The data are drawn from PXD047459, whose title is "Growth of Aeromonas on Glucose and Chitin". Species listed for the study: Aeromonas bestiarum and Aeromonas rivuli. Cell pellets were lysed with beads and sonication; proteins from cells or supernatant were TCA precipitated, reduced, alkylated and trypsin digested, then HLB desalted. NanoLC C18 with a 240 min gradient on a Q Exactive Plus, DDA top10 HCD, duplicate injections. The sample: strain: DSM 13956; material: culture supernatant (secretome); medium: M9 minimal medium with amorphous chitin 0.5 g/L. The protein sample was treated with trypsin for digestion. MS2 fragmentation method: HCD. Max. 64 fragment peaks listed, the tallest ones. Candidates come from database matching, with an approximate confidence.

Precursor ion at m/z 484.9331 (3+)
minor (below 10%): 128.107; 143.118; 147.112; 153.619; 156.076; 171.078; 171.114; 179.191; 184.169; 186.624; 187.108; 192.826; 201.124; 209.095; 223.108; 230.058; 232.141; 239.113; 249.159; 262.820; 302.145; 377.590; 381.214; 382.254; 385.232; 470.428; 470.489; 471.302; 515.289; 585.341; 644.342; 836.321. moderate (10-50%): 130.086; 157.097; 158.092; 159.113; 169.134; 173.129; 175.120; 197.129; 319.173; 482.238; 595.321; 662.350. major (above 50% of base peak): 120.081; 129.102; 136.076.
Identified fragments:
| m/z | ion |
|---|---|
| 175.120 | y1 |
| 232.141 | y2 |
| 319.173 | y3 |
| 482.238 | y4 |
| 595.321 | y5 |
| 515.289 | b5 |
| 662.350 | b6 |
| 158.092 | y1-NH3 |
| 302.145 | y3-NH3 |
| 644.342 | b6-H2O |
| 143.118 | int(LG-CO) |
| 169.134 | int(PV-CO) |
| 171.114 | int(LG) |
| 197.129 | int(PV) |
| 120.081 | imm(F) |
| 136.076 | imm(Y) |
Peptide call: KLGESFPVLYSGR (99%)
Formula: C67H105N17O19; Calculated monoisotopic mass: 1451.7773 Da; Matched intensity: 57%; Bond coverage: 7 of 12; Measured neutral mass: 1451.777 Da; Residues the ladder does not order: K1-S5, P7-V8